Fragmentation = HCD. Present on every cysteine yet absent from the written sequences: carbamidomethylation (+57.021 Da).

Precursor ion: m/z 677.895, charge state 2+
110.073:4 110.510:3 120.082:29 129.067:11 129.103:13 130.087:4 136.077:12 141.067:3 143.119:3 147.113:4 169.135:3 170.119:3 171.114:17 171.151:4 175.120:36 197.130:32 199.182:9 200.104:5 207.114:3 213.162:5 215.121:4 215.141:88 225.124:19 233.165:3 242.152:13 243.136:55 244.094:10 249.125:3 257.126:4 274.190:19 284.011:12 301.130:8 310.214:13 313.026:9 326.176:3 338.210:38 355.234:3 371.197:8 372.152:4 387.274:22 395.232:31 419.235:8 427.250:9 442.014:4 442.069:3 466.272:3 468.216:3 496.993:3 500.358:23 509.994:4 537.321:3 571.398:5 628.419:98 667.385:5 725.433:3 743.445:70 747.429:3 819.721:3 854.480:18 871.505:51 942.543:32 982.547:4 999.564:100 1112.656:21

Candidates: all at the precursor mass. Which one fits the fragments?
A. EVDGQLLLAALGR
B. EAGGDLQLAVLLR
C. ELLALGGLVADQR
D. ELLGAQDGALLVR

ELLGAQDGALLVR, listed as D.

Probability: 99%
Peak identities:
internal-GA	129.067
internal-LG-CO	143.119
internal-LG	171.114
y1	175.120
internal-AQ	200.104
internal-LV	213.162
a2	215.141
b2-H2O	225.124
internal-LGA	242.152
b2	243.136
internal-QD	244.094
internal-GAQ	257.126
y2	274.190
b3-H2O	338.210
internal-LLGA	355.234
internal-GAQD	372.152
y3	387.274
b4-H2O	395.232
y8-H2O^2	427.250
b5-H2O	466.272
y4	500.358
y5	571.398
y6	628.419
y7-H2O	725.433
y7	743.445
y8-NH3	854.480
y8	871.505
y9	942.543
y10-NH3	982.547
y10	999.564
y11	1112.656